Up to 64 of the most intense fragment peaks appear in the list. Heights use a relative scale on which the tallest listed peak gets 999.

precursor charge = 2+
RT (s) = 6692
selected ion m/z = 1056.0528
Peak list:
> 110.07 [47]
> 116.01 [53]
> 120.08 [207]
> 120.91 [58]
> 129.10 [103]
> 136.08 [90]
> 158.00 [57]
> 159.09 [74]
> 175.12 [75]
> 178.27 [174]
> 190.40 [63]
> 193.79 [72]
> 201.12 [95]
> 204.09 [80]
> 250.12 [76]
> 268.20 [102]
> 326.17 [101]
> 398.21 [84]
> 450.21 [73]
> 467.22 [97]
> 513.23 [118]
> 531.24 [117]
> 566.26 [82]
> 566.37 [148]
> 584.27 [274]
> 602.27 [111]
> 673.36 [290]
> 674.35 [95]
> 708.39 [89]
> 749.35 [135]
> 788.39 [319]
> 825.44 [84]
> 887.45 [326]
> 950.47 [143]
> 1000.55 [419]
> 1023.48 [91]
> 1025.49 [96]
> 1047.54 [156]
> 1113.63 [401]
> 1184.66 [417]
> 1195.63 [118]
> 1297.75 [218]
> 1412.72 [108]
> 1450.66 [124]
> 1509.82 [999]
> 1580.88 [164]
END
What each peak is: 175.12 -> y1, 673.36 -> y6, 788.39 -> y7, 887.45 -> y8, 1000.55 -> y9, 1113.63 -> y10, 1184.66 -> y11, 1297.75 -> y12, 1509.82 -> y14, 1580.88 -> y15, 531.24 -> b6, 602.27 -> b7, 513.23 -> b6-H2O, 584.27 -> b7-H2O, 129.10 -> a2, 1047.54 -> p-NH3(2+), 326.17 -> PDL internal
Putative peptide: VGTTGDAPDLALLVDGLQAER, probability 0.99
Mods: none
Molecular formula: C90H151N25O33
Theoretical neutral mass: 2110.0906 Da
Precursor error: +0.2 ppm
Explained intensity: 62%
Observed mass: 2110.091 Da
Residues whose order the peaks leave open: V1-D6, P8-D9, G16-E20

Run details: Protein digestion was performed with trypsin. Acquisition: HCD on LTQ Orbitrap.